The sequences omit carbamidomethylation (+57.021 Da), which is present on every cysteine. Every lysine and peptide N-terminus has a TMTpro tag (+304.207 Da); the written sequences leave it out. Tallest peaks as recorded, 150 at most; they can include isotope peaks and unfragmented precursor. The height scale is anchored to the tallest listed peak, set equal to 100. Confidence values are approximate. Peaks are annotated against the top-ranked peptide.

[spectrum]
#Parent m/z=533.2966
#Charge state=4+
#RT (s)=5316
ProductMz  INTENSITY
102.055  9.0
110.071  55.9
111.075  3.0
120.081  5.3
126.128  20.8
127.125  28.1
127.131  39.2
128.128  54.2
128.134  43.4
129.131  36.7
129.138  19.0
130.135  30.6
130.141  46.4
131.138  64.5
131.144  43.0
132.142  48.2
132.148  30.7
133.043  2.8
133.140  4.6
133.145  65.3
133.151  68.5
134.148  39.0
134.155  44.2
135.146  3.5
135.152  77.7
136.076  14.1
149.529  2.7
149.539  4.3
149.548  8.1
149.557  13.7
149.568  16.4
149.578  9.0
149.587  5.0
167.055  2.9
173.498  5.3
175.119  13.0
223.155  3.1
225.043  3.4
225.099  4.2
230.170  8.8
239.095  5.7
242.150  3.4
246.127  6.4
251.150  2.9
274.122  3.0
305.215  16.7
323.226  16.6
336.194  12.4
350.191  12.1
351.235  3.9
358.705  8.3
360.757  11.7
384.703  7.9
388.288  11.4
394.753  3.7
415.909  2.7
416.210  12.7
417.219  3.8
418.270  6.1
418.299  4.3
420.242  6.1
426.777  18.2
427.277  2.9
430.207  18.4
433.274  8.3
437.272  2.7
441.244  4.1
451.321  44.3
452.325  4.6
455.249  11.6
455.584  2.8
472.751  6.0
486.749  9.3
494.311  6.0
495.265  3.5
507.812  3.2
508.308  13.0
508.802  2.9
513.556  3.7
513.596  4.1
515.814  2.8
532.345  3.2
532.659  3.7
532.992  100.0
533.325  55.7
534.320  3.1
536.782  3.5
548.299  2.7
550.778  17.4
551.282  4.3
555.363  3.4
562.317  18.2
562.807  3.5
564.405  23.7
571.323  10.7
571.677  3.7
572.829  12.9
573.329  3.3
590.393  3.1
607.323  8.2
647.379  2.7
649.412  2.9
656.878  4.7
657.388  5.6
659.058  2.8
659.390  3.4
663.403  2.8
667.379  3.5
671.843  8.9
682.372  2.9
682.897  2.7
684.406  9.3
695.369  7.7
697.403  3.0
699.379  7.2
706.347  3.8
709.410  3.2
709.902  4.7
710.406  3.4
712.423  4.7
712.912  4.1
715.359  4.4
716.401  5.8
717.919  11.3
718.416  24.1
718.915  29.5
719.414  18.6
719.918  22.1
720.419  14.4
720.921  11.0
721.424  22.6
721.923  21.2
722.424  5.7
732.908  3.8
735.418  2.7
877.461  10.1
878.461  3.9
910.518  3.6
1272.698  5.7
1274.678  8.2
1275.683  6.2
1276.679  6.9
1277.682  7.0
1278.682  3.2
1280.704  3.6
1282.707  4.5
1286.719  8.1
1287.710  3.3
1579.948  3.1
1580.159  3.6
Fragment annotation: y1 +K (451.32), y2 +L (564.41), y3^2 +H (351.24), y4^2 +S (394.75), y6^2 +LE (515.81), y9^2 +CIQ (716.40), y9^4 (358.71), b1 +Q (433.27), b2 +E (562.32), b3 +H (699.38), b3^2 (350.19), b4^2 +C (430.21), b5^2 +I (486.75), b6^2 +Q (550.78), b7^2 +L (607.32), b8^2 +E (671.84), b9^2 +S (715.36), b9-18^2 (706.35), E immonium (102.06), H immonium (110.07), C(cam) immonium (133.04), intact tag (305.22), reporter (126.13), reporter (127.13), reporter (127.13), reporter (128.13), reporter (128.13), reporter (129.13), reporter (129.14), reporter (130.14), reporter (130.14), reporter (131.14), reporter (131.14), reporter (132.14), reporter (132.15), reporter (133.14), reporter (133.15), reporter (133.15), reporter (134.15), reporter (134.16), reporter (135.15), reporter (135.15), H immonium+i (111.08), y1+i (452.33), b6^2+i (551.28)
Potential peptides:
- QEHCIQLESHLK - 99%
Elemental formula: C80[13C]14H154N22[15N]4O27S | Mass error: +1.1 ppm | Bonds covered: 11 of 11 | From protein: Early endosome antigen 1 (Eea1, Q8BL66) | Protein positions: 701-712 | Residues the ladder does not order: none

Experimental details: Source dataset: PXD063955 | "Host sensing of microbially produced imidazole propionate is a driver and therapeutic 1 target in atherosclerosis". Organism of origin: Mus musculus. Digest: trypsin. Instrument: Orbitrap Fusion; fragmentation: HCD.